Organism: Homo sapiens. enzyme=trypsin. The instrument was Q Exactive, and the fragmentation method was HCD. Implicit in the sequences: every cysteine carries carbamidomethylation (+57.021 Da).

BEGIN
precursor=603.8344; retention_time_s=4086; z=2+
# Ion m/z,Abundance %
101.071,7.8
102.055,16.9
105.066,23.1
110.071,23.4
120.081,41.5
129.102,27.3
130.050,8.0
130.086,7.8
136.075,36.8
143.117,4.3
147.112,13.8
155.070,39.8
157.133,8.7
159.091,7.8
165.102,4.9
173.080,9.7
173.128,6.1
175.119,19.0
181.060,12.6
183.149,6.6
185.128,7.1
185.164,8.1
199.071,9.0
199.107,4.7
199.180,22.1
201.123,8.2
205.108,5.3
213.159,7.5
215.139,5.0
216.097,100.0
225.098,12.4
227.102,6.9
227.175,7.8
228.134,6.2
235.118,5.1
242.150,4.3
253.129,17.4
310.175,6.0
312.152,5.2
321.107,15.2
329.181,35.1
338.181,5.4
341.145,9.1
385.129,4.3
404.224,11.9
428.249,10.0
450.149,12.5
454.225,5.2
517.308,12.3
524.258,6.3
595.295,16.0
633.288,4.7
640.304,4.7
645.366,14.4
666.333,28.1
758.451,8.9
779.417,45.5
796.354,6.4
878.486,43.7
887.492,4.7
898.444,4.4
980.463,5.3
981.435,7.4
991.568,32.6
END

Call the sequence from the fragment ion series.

The 2+ precursor at m/z 603.8344 corresponds to a neutral mass of 1205.654 Da.

y ladder as read from the C-terminus, with water plus a proton (19.018) as the base:
y1 175.119: +156.101 = R
y2 338.181: +163.062 = Y
y3 524.258: +186.077 = W
y4 595.295: +71.037 = A
y5 666.333: +71.038 = A
y6 779.417: +113.084 = L/I
y7 878.486: +99.069 = V
y8 991.568: +113.082 = L/I
Taking the last y ion from MH+ leaves 215.09 = maybe N + T, or Q + S; order not shown

b series, reading in from the N-terminus, initial value a proton (1.007):
b2 216.097: +215.090 = maybe N + T, or Q + S; order not shown
b3 329.181: +113.084 = L/I
b4 428.249: +99.068 = V

Partial sequence: <gap 215.090>LVLAAWYR. Leu and Ile weigh the same, so both are written L.

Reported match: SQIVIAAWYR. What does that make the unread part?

SQ weighs 215.091, for the gap of 215.090.
Whole peptide: calculated 1205.656 Da, measured 1205.654.

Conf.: 0.99
Identified fragments: 216.097 = b2, 779.417 = y6, 878.486 = y7, 136.075 = immonium Y, 329.181 = b3, 991.568 = y8, 666.333 = y5, 175.119 = y1, 595.295 = y4, 428.249 = b4, 199.071 = b2-NH3, 157.133 = int. IA-CO, 185.164 = int. IV-CO, 159.091 = immonium W, 101.071 = immonium Q, 213.159 = int. IV, 185.128 = int. IA, 524.258 = y3, 338.181 = y2, 312.152 = b3-NH3, 242.150 = int. QI